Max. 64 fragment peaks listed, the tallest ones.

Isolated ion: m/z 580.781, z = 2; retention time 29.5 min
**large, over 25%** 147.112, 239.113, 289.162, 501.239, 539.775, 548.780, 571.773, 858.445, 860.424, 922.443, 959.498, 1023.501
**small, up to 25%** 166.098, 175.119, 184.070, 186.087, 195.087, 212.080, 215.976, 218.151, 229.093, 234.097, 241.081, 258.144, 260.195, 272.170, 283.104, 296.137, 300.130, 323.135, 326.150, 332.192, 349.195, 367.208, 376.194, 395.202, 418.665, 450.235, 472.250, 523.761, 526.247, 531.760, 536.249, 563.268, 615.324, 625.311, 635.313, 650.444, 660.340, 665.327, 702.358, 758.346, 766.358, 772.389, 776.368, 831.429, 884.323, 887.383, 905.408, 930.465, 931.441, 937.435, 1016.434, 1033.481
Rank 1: HTGVMVGM[+15.9949]GQK
How sure: 99%
PTMs: oxidation on M8
Formula: C47H81N15O15S2
Theoretical neutral mass: 1159.5478 Da
Bonds covered: 8 of 10
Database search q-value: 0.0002
Residues the ladder does not order: G7-M8, G9-Q10
Peaks accounted for: 147.112 = y1; 239.113 = b2; 258.144 = y2-NH3; 296.137 = b3; 332.192 = y3; 367.208 = a4; 395.202 = b4; 472.250 = y5-CH4SO; 526.247 = b5; 536.249 = y5; 548.780 = prec-CH4SO^2; 571.773 = prec-H2O^2; 625.311 = b6; 635.313 = y6; 702.358 = y7-CH4SO; 766.358 = y7; 858.445 = y9-CH4SO; 922.443 = y9; 959.498 = y10-CH4SO; 1023.501 = y10

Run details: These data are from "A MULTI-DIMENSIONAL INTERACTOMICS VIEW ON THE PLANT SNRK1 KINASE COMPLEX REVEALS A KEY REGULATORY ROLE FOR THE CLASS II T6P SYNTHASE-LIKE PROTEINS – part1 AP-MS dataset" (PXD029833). Species sampled: Arabidopsis thaliana. The proteins were cleaved with trypsin.